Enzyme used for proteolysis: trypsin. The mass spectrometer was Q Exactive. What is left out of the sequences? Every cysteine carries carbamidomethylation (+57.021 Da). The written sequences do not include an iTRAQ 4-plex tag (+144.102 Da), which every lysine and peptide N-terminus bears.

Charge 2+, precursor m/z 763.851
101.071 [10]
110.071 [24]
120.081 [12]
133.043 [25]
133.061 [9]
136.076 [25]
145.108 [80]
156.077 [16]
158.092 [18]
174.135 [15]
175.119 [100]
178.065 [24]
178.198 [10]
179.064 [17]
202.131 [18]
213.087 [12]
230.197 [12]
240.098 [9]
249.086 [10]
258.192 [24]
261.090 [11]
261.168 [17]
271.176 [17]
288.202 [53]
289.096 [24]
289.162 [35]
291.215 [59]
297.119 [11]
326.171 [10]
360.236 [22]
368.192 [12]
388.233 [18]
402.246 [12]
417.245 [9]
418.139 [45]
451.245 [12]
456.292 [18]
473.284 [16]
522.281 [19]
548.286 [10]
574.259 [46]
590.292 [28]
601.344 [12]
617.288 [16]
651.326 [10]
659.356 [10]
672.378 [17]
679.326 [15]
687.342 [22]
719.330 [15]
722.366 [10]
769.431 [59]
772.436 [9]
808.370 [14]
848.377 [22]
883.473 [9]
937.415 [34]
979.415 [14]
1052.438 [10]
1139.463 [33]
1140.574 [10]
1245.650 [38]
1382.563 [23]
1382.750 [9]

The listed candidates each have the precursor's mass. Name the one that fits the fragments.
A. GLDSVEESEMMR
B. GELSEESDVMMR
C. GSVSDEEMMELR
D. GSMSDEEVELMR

C
b and y ions that find a matching peak: 2 for A, 2 for B, 16 for C and 5 for D.

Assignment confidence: 99%
Identified fragments: 175.119: y1; 145.108: intact tag; 288.202: y2; 289.162: b2; 937.415: y7; 1139.463: y9; 590.292: b5; 848.377: b7; 360.236: a3; 388.233: b3; 158.092: y1-NH3; 202.131: b1; 271.176: y2-NH3; 261.168: a2; 174.135: a1; 719.330: b6; 679.326: y5; 979.415: b8; 808.370: y6; 548.286: y4; 1052.438: y8; 417.245: y3